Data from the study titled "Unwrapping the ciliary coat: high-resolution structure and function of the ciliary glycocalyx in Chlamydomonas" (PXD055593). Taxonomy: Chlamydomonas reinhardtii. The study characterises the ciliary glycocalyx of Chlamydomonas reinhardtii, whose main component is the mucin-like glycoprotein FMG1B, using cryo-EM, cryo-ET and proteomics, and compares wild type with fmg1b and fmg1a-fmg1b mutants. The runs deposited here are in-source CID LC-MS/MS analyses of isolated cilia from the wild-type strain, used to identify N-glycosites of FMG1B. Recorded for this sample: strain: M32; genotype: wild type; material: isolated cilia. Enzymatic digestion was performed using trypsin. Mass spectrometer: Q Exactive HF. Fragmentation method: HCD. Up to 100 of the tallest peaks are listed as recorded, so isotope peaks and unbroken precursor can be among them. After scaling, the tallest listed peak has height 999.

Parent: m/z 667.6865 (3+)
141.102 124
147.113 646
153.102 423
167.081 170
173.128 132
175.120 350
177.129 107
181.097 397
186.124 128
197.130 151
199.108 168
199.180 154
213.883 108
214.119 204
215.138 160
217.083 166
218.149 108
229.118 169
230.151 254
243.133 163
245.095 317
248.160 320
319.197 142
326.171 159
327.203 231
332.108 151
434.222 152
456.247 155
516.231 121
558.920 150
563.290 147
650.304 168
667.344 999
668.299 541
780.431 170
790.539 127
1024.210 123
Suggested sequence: PM[Oxidation]TQGIRPLDLLTDDATK
Match probability: 0.90
Formula: C85H145N23O30S | Error: +6.4 ppm | Intensity explained: 34% | Bonds covered: 7 of 17 | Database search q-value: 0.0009
Fragment ions: 147.113 is y1 | 181.097 is b2-CH4SO | 248.160 is y2 | 245.095 is b2 | 230.151 is y2-H2O | 650.304 is y6 | 326.171 is internal PLD | 434.222 is y4 | 332.108 is internal TDD | 563.290 is b10++ | 319.197 is y3